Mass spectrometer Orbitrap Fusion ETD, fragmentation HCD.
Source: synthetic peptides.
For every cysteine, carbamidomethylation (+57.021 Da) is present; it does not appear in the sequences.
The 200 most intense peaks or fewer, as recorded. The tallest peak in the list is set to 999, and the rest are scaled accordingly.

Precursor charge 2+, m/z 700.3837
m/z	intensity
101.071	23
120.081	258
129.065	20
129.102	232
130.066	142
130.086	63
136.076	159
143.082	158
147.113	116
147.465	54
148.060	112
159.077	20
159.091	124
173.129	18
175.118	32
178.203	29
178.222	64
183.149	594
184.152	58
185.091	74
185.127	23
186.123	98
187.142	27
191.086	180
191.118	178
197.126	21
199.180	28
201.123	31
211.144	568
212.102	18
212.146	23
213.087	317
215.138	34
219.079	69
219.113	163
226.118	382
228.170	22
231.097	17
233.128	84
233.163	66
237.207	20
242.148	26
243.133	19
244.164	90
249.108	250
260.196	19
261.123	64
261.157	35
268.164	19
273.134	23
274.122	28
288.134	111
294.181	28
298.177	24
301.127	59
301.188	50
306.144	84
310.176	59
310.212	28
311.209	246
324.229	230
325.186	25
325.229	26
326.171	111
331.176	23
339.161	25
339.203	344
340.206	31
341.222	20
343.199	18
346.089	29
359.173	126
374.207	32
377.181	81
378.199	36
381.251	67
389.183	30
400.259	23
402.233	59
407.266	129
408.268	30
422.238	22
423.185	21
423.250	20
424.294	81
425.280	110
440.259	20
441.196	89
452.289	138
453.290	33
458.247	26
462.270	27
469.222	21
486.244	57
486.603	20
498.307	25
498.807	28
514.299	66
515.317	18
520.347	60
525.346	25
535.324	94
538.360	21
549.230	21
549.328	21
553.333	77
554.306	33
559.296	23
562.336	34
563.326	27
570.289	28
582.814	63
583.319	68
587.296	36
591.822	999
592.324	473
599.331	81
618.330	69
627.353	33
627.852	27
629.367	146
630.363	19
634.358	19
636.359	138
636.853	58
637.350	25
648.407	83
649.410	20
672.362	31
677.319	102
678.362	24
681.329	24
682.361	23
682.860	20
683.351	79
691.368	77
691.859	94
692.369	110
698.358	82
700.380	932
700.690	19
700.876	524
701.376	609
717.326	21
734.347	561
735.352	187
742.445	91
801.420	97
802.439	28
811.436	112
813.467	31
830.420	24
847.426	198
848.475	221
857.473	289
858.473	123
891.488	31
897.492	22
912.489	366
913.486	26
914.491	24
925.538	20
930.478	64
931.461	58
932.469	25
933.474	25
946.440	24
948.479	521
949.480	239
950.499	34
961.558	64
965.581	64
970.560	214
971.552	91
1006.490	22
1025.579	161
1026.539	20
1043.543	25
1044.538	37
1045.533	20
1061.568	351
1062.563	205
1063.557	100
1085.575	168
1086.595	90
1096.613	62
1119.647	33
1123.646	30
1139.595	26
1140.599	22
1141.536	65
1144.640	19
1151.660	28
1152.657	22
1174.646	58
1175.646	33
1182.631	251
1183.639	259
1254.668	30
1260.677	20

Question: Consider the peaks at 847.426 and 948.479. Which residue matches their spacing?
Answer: With a residue mass of 101.048, threonine (T) matches the gap of 101.053.

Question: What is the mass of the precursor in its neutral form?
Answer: From (m/z − 1.00728) × 2 we get 1398.753 Da.

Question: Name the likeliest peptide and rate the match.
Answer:
1. GAPIITLGKNWTE	secure, 99%

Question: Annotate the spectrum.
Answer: 101.071 a2, 129.065 b2, 148.060 y1, 159.091 imm(W), 226.118 b3, 231.097 y2-H2O, 249.108 y2, 311.209 a4, 324.229 int. PII, 325.229 int. PII M+1, 339.203 b4, 340.206 b4 M+1, 400.259 int. TLGK, 424.294 a5, 425.280 int. PIIT, 452.289 b5, 453.290 b5 M+1, 486.244 int. GKNW, 525.346 a6, 535.324 b6-H2O, 538.360 int. PIITL, 549.230 y4, 553.333 b6, 627.353 y11-H2O^2, 627.852 y11-H2O^2 M+1, 636.359 y11^2, 636.853 y11^2 M+1, 637.350 y11^2 M+2, 648.407 b7-H2O, 649.410 b7-H2O M+1, 677.319 y5, 691.368 p-H2O^2, 691.859 p-H2O^2 M+1, 692.369 p-H2O^2 M+2, 700.380 p^2, 700.876 p^2 M+1, 701.376 p^2 M+2, 717.326 y6-NH3, 734.347 y6, 735.352 y6 M+1, 847.426 y7, 930.478 y8-H2O, 931.461 y8-NH3, 932.469 y8-NH3 M+1, 933.474 y8-NH3 M+2, 948.479 y8, 949.480 y8 M+1, 950.499 y8 M+2, 965.581 b10, 1043.543 y9-H2O, 1044.538 y9-NH3, 1045.533 y9-NH3 M+1, 1061.568 y9, 1062.563 y9 M+1, 1063.557 y9 M+2, 1151.660 b11, 1152.657 b11 M+1, 1174.646 y10, 1175.646 y10 M+1, 1254.668 y11-NH3

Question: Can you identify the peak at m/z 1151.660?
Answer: That peak, m/z 1151.660, is b11: the first 11 residues (GAPIITLGKNW), charge 1+.

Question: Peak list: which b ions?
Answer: b2, b3, b4, b5, b6, b10 and b11.

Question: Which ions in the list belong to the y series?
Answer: y1, y2, y4, y5, y6, y7, y8, y9, y10 and y11.

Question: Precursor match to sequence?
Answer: Calc. m/z 700.3826, error +1.5 ppm.